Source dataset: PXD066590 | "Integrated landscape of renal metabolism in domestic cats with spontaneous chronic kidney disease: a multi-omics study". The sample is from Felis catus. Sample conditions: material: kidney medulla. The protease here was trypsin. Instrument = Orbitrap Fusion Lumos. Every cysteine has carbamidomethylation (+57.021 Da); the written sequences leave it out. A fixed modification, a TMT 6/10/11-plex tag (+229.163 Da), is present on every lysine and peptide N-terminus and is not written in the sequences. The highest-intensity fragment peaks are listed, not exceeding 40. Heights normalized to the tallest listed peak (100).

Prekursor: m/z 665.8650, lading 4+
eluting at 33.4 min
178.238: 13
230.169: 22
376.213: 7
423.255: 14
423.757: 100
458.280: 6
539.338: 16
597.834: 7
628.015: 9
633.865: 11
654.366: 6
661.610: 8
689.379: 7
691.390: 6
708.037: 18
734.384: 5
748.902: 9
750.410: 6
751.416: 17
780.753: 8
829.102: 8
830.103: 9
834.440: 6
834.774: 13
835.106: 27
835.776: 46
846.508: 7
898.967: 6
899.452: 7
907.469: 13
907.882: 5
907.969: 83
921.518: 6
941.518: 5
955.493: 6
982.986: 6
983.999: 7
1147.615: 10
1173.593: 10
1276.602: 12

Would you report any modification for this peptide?
No, there is none to report.

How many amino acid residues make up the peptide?
It contains 17 residues.

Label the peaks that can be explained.
539.338 y2 | 654.366 y3 | 751.416 y4 | 376.213 y4 2+ | 921.518 y6 | 1147.615 y8 | 907.969 y13 2+ | 846.508 b4 | 423.757 b4 2+ | 597.834 b7 2+ | 898.967 b12 2+ | 708.037 b15 3+ | 734.384 y4-NH3 | 899.452 y13-NH3 2+ | 748.902 b9-NH3 2+ | 661.610 p-NH3 4+ | 230.169 tag ion

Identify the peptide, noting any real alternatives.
{"SGKDPNHYRPEGLPDKY": "99%"}

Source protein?
Serum amyloid A protein (SAA, Q1T772), residues 113 to 129.

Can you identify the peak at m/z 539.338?
m/z 539.338, ion y2, the last 2 residues (KY), charge 1+.